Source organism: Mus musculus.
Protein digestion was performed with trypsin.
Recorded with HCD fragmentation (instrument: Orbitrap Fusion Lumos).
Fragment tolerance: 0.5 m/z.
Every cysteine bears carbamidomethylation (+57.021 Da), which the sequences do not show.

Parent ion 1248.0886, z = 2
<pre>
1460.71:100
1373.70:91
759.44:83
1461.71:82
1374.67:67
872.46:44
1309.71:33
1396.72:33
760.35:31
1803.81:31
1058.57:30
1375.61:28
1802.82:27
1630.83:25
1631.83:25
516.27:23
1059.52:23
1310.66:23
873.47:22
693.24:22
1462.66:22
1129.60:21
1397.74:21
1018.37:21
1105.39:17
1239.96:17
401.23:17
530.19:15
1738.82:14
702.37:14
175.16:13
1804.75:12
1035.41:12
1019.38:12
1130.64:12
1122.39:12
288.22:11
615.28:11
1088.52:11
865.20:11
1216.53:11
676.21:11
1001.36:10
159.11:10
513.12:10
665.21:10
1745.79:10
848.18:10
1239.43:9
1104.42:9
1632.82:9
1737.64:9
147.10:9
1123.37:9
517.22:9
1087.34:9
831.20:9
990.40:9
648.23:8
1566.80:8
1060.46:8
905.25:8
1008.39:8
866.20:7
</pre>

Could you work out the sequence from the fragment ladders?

Precursor m/z 1248.0886, charge 2+, neutral mass 2494.163 Da.

Stepping through the y ions from the C-terminus, beginning from water plus a proton (19.018):
y1 175.16: +156.14 = R
y2 288.22: +113.06 = L/I
y3 401.23: +113.01 = L/I
y4 516.27: +115.04 = D
y5 615.28: +99.01 = V
y6 702.37: +87.09 = S
y7 759.44: +57.07 = G
y8 872.46: +113.02 = L/I
y9 1058.57: +186.11 = W
y10 1129.60: +71.03 = A
y12 1373.70: +244.10 = a gap that may be D + E, or F + P, or L/I + M, or M(+15.99) + P (this step gives no order)
y13 1460.71: +87.01 = S
y15 1630.83: +170.12 = a gap that may be A + V, or G + L/I (this step gives no order)
y16 1745.79: +114.96 = D
y17 1802.82: +57.03 = G
Between the last y ion and the whole peptide (MH+): 692.35 = a gap, not read here

b series, N-terminal residue first, counted from a proton (1.007):
b? 530.19: +529.18 = a gap, not read here
b? 693.24: +163.05 = Y
b? 865.20: +171.96 = a gap that may be A + T, or D + G (this step gives no order)
b? 1035.41: +170.21 = a gap that may be A + V, or G + L/I (this step gives no order)
b? 1122.39: +86.98 = S

Partial sequence: [529.18 Da]YGD[170.21 Da]S[244.10 Da]AWLGSVDLLR. L is written for L/I.

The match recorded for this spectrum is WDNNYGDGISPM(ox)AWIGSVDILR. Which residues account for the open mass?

Gap 529.18 -> WDNN (529.192)
Gap 170.21 -> GI (170.106)
Gap 244.10 -> PM(ox) (244.088)
Total: 2494.159 Da calculated, 2494.163 Da from the precursor.

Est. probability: 99%
Peak annotations:
y1	175.16
y2	288.22
y3	401.23
b4-17	513.12
y4	516.27
y4 iso1	517.22
b4	530.19
y5	615.28
a5	665.21
b5-17	676.21
b5	693.24
y6	702.37
y7	759.44
y7 iso1	760.35
b7-17	848.18
b7	865.20
b7 iso1	866.20
y8	872.46
y8 iso1	873.47
b8-17	905.25
b9-17	1018.37
b9-17 iso1	1019.38
b9	1035.41
y9	1058.57
y9 iso1	1059.52
y20-18^2	1088.52
b10-18	1104.42
b10-17	1105.39
b10	1122.39
b10 iso1	1123.37
y10	1129.60
y10 iso1	1130.64
y12	1373.70
y12 iso1	1374.67
y13	1460.71
y13 iso1	1461.71
y15	1630.83
y15 iso1	1631.83
y16	1745.79
y17	1802.82
y17 iso1	1803.81